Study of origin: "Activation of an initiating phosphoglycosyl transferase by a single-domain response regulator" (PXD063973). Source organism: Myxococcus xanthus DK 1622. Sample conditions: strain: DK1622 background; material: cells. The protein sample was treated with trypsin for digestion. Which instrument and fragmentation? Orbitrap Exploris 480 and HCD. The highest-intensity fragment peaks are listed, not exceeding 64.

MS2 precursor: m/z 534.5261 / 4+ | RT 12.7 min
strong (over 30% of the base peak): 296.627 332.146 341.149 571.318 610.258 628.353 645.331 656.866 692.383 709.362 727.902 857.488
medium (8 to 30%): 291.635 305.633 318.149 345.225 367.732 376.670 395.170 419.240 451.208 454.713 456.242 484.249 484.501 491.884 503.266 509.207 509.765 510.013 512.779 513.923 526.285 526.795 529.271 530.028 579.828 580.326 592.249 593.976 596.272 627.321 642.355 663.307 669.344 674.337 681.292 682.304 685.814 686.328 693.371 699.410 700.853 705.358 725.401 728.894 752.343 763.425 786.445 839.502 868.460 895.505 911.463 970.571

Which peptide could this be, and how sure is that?
HDAANTAAAGPSTLASKPTPTR - 0.99

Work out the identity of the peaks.
b6-H2O++ = 296.627, b6++ = 305.633, b7-H2O++ = 332.146, b7++ = 341.149, b8++ = 376.670, b4 = 395.170, y12+++ = 419.240, b5 = 509.207, prec-H2O++++ = 530.028, y5 = 571.318, y11++ = 579.828, y11++ M+1 = 580.326, b6-H2O = 592.249, b6 = 610.258, y12++ = 628.353, y13++ = 656.866, b7 = 681.292, y14++ = 692.383, y6 = 699.410, y15++ = 727.902, b8 = 752.343, y16++ = 763.425, y7 = 786.445, y8 = 857.488, y9 = 970.571

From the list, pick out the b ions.
b4, b5, b6, b7 and b8.

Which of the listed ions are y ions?
y5, y6, y7, y8, y9, y11, y12, y13, y14, y15 and y16.

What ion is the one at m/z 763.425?
That peak, m/z 763.425, is y16++: the last 16 residues (AAAGPSTLASKPTPTR), charge 2+.

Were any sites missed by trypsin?
No site was missed.